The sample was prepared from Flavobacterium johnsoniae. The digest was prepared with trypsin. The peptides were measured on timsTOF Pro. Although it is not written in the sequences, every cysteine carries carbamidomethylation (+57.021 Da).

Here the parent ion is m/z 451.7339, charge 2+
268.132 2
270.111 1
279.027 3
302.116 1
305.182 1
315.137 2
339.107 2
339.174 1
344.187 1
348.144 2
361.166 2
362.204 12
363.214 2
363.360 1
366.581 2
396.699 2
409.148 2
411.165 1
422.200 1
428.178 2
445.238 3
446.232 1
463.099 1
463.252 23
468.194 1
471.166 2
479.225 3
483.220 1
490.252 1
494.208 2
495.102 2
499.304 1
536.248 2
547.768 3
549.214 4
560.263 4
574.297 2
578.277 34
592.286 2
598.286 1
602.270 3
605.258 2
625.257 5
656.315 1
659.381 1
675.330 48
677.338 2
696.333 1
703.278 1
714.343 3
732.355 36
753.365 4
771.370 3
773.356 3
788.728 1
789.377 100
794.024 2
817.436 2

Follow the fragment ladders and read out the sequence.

Neutral precursor mass: 901.453 Da, from m/z 451.7339 at charge 2+.

y fragments, read from the C-terminus, starting with one water and one proton (19.018):
y ion 305.182: +286.164 = an unread stretch
y ion 362.204: +57.022 = G
y ion 463.252: +101.048 = T
y ion 578.277: +115.025 = D
y ion 675.330: +97.053 = P
y ion 732.355: +57.025 = G
y ion 789.377: +57.022 = G
Subtract the last y ion from the whole peptide (MH+): 113.08 = L/I

These steps get as far as LGGPDTG[gap 286.164], leaving the gaps open. Leu and Ile weigh the same, so both are written L.

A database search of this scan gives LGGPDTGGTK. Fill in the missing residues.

GTK weighs 286.164, for the gap of 286.164.
Peptide mass: 901.451 Da (calculated).

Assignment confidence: 99%
Peak annotations:
305.182 y3 +GTK
362.204 y4 +G
463.252 y5 +T
578.277 y6 +D
675.330 y7 +P
732.355 y8 +G
789.377 y9 +G
598.286 b7
445.238 y5-H2O
446.232 y5-NH3
560.263 y6-H2O
714.343 y8-H2O
771.370 y9-H2O
422.200 b5-H2O
270.111 int(GPD)
428.178 int(PDTGG)